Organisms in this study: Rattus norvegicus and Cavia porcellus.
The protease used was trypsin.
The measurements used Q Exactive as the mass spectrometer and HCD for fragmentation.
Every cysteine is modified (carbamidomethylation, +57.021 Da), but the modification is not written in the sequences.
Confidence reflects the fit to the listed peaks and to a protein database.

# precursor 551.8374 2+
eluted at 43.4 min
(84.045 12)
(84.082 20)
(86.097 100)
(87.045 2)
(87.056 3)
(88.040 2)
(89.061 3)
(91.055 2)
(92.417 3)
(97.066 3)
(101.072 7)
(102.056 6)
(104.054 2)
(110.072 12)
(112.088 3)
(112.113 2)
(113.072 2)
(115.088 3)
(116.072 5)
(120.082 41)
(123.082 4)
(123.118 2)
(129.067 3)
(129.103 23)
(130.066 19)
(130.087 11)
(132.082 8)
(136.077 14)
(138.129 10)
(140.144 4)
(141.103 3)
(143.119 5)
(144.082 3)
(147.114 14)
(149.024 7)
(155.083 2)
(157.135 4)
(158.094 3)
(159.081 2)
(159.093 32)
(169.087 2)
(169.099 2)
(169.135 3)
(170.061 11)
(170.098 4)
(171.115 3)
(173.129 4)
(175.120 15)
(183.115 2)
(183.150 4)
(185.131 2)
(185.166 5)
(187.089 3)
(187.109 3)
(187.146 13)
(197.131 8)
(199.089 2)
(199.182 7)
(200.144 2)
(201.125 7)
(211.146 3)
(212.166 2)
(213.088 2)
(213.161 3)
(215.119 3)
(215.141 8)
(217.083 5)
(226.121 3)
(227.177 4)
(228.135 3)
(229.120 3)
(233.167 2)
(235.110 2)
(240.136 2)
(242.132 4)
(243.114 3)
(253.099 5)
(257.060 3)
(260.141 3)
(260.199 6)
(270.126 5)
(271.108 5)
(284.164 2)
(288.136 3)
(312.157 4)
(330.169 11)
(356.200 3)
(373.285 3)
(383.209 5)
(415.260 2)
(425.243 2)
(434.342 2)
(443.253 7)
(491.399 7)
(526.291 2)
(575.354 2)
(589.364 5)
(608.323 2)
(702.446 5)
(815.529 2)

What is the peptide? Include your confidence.
WTIISELLK
Reliability: firm, 99%

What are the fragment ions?
imm. E-H2O 84.045, imm. K-NH3 84.082, imm. L/I 86.097, imm. E 102.056, y1-H2O 129.103, y1-NH3 130.087, y1 147.114, imm. W 159.093, a2 260.141, y2 260.199, b2-H2O 270.126, b2 288.136, ISE-H2O internal 312.157, ISE internal 330.169, y3 373.285, b3-H2O 383.209, TIIS internal 415.260, IISE internal 443.253, y5 589.364, y6 702.446, y7 815.529

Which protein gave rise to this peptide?
NADH-ubiquinone oxidoreductase chain 2 (ND2, Q06QH5, Rattus norvegicus), residues 264 to 272.